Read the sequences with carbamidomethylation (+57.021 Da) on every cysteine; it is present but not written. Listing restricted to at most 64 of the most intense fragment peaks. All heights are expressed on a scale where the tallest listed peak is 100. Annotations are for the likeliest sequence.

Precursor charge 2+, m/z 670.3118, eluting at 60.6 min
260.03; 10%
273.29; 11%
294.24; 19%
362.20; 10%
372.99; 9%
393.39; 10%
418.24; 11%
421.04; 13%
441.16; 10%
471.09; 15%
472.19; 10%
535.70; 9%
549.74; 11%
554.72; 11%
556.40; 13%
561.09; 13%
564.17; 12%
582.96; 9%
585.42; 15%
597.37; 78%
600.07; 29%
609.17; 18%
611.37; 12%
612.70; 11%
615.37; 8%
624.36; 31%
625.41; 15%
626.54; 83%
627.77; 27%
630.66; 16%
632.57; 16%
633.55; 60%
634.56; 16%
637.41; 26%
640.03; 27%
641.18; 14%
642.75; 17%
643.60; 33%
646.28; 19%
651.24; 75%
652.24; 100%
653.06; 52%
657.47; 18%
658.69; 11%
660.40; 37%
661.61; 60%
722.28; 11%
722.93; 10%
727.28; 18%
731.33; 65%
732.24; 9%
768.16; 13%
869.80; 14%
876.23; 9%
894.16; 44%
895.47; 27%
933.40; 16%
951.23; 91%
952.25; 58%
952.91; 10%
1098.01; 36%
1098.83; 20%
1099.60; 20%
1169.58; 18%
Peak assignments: [(471.09, "y4"), (600.07, "y5 +E"), (731.33, "y6 +M"), (894.16, "y7 +Y"), (951.23, "y8 +G"), (1098.01, "y9 +F"), (549.74, "y9 2+"), (609.17, "b6"), (876.23, "y7-H2O"), (722.28, "b7-H2O"), (418.24, "a5"), (732.24, "y6 M+1"), (952.25, "y8 M+1"), (1098.83, "y9 M+1")]
Suggested sequence: IGAFGYMECSAK(+6)
Certainty: 0.99
Modifications: a heavy SILAC label on K12 | Chemical formula: C52[13C]6H88N14O18S2 | Calculated monoisotopic mass: 1338.6044 Da | Share of listed intensity explained: 26% | Backbone bonds with an ion: 6 of 11 | Protein match: Transforming protein RhoA (Rhoa, Q9QUI0) | Protein positions: 151-162 | Organism: Mus musculus | Neutral mass: 1338.609 Da | Order not shown by the fragments: I1-A3, C9-K12

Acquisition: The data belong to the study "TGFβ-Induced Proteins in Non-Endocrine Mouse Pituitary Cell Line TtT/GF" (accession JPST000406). Sampled organism(s): Mus musculus. Conditions of this sample: strain: TtT/GF; material: cultured cells; silac mix: vehicle (light) and SB431542 TGFβ receptor I inhibitor (heavy); fraction: fraction 12. The digestion used trypsin. Tandem mass spectra were obtained on LTQ Orbitrap. Expect fragment mass errors of up to 0.5 m/z.